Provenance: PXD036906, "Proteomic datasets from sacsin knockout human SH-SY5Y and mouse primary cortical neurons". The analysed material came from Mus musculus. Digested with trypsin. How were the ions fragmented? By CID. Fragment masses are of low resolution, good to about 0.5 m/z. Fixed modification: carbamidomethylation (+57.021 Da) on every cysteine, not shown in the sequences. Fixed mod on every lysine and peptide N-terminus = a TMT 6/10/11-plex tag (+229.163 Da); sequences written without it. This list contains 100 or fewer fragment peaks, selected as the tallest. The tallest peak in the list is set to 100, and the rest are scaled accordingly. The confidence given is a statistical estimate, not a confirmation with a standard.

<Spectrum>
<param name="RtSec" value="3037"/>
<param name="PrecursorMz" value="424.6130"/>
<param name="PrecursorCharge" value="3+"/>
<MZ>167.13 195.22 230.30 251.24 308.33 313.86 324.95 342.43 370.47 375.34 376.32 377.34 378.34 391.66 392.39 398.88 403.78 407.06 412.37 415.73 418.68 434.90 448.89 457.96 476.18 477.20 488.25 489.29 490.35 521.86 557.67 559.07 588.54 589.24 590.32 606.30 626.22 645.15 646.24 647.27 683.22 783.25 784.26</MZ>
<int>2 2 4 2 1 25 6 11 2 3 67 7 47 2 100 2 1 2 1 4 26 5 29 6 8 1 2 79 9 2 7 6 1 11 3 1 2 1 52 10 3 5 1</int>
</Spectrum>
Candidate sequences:
  FLVGHLK (0.60)
  FVIGHLK (0.40)
Neutral mass: 1270.817 Da
Fragment assignments, taking the likeliest candidate: 313.86 (y(3)++), 342.43 (y(4)++), 376.32 (y(1)+), 377.34 (y(1)+ isotope), 391.66 (y(5)++), 392.39 (b(5)++), 418.68 (prec-H2O+++), 448.89 (b(6)++), 489.29 (y(2)+), 589.24 (b(3)+), 590.32 (b(3)+ isotope), 646.24 (b(4)+), 647.27 (b(4)+ isotope), 683.22 (y(4)+), 783.25 (b(5)+), 784.26 (b(5)+ isotope)